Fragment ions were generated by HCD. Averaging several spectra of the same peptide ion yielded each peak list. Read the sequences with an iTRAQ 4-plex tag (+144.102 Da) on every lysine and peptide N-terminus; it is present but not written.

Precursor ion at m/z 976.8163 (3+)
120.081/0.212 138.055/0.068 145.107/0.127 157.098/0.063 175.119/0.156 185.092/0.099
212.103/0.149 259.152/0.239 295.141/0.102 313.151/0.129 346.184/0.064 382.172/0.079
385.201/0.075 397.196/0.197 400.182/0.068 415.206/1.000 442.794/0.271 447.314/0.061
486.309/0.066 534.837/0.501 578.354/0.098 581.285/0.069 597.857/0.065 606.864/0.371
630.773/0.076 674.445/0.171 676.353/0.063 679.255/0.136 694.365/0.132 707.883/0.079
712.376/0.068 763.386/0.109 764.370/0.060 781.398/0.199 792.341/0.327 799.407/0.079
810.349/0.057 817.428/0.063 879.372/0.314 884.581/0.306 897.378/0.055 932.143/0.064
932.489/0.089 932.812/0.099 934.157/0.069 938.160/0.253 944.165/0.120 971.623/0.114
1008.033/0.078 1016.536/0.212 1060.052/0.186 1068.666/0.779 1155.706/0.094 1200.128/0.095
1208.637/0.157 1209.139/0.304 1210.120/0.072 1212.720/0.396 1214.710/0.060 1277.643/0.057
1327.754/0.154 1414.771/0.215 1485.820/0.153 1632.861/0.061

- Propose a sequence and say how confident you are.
  NSS[+79.9663]PSISPNTSFASDGSPSPLGGIKR (very high, 98%)

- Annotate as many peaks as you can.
  120.081: Imm-F, 145.107: cleaved tag, 157.098: internal PS-28, 175.119: y1, 185.092: internal PS, 212.103: internal PN, 259.152: b1, 295.141: internal PNT-18, 313.151: internal PNT, 346.184: b2, 400.182: internal SPNT, 415.206: b3-98, 442.794: y7^2+, 447.314: y2, 486.309: y8^2+, 534.837: y9^2+, 578.354: y10^2+, 597.857: y11-18^2+, 606.864: y11^2+, 674.445: y5, 679.255: b5-18, 707.883: y13^2+, 712.376: b6-98, 792.341: b6-18, 799.407: b7-98, 810.349: b6, 879.372: b7-18, 884.581: y7, 897.378: b7, 944.165: prec-98^3+, 971.623: y8, 1008.033: y19-17^2+, 1016.536: y19^2+, 1060.052: y20^2+, 1068.666: y9, 1155.706: y10, 1200.128: y23-17^2+, 1208.637: y23^2+, 1209.139: y23^2+ 13C, 1212.720: y11, 1327.754: y12, 1414.771: y13, 1485.820: y14, 1632.861: y15

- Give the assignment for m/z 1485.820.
  The peak at m/z 1485.820 is assigned to y14, which represents the last 14 residues (ASDGSPSPLGGIKR), charge 1+.

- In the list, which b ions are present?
  b1, b2, b6 and b7.

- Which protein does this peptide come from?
  5'-3' exoribonuclease 2 (Xrn2, Q9DBR1), residues 469 to 494.